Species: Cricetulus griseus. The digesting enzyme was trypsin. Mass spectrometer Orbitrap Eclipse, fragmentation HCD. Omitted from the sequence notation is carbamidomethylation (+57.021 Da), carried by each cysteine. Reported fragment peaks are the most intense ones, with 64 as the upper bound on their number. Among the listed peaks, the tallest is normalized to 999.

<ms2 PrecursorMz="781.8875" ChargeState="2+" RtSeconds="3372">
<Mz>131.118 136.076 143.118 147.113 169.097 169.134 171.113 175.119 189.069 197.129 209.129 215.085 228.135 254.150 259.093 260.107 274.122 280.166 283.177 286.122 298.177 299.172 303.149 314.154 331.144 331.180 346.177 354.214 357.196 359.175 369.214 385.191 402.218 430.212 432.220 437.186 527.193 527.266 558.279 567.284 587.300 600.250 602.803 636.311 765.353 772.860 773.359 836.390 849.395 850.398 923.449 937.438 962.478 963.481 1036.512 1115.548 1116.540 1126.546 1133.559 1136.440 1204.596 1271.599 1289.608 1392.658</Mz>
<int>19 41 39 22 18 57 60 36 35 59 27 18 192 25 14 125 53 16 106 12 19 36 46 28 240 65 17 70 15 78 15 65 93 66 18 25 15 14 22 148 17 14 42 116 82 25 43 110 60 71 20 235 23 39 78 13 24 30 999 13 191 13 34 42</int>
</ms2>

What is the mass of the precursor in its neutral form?
It comes to 1561.760 Da, via (m/z − 1.00728) × 2.

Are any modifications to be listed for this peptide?
No, there is none to report.

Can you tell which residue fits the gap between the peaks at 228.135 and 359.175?
gap=131.040; residue=methionine (M); residue mass=131.040

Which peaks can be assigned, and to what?
175.119 (y1 +R) | 432.220 (y3 +QE) | 636.311 (y5 +GF) | 765.353 (y6 +E) | 836.390 (y7 +A) | 937.438 (y8 +T) | 1036.512 (y9 +V) | 1133.559 (y10 +P) | 567.284 (y10^2+) | 1204.596 (y11 +A) | 602.803 (y11^2+) | 1392.658 (y13 +GM) | 171.113 (b2 +VA) | 228.135 (b3 +G) | 359.175 (b4 +M) | 430.212 (b5 +A) | 527.266 (b6 +P) | 1115.548 (y10-18) | 1116.540 (y10-17) | 558.279 (y10-18^2+) | 143.118 (a2) | 331.180 (a4) | 402.218 (a5) | 169.097 (int AP) | 169.134 (int PV-28) | 189.069 (int GM) | 197.129 (int PV) | 260.107 (int AGM) | 280.166 (int PVT-18) | 298.177 (int PVT) | 331.144 (int AGMA) | 369.214 (int APVT)

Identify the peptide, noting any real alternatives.
VAGMAPVTAEGFQER - 0.99
Probably co-isolated: LCYYIGATDDAATK (2+, m/z 781.36): 147.113 (y1) | 274.122 (b2) | 437.186 (b3) | 600.250 (b4) | 849.395 (y9) | 962.478 (y10)